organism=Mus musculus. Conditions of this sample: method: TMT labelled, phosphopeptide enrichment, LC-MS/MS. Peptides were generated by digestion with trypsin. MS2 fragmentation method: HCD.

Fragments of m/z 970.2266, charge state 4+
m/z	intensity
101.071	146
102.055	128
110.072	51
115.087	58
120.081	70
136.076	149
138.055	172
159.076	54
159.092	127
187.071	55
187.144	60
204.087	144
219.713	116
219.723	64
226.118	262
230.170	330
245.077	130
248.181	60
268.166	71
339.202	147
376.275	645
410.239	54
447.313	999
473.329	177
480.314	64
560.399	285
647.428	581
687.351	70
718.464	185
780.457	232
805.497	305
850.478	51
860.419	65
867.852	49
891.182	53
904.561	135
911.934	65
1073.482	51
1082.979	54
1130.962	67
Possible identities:
- [TMT6plex]-HLSNVSS[Phospho]TGS[Phospho]IDM[Oxidation]VDSPQLATLADEVSASLAK[TMT6plex]: 0.10
- [TMT6plex]-HLSNVSS[Phospho]TGSIDM[Oxidation]VDS[Phospho]PQLATLADEVSASLAK[TMT6plex]: 0.10
- [TMT6plex]-HLSNVS[Phospho]STGS[Phospho]IDM[Oxidation]VDSPQLATLADEVSASLAK[TMT6plex]: 0.10
- [TMT6plex]-HLSNVSSTGS[Phospho]IDM[Oxidation]VDS[Phospho]PQLATLADEVSASLAK[TMT6plex]: 0.05
Neutral mass: 3876.877 Da
What each peak is under the best match:
101.071	146	imm(Q)
102.055	128	imm(E)
110.072	51	imm(H)
115.087	58	unassigned
120.081	70	unassigned
136.076	149	unassigned
138.055	172	unassigned
159.076	54	int(TG)
159.092	127	unassigned
187.071	55	int(AD)
187.144	60	unassigned
204.087	144	unassigned
219.713	116	unassigned
219.723	64	unassigned
226.118	262	int(PQ)
230.170	330	tag ion
245.077	130	int(DE)
248.181	60	unassigned
268.166	71	unassigned
339.202	147	int(PQL)
376.275	645	y1
410.239	54	int(PQLA)
447.313	999	y2
473.329	177	unassigned
480.314	64	b2
560.399	285	y3
647.428	581	y4
687.351	70	unassigned
718.464	185	y5
780.457	232	b5
805.497	305	y6
850.478	51	unassigned
860.419	65	unassigned
867.852	49	b13^2
891.182	53	unassigned
904.561	135	y7
911.934	65	unassigned
1073.482	51	unassigned
1082.979	54	unassigned
1130.962	67	b18^2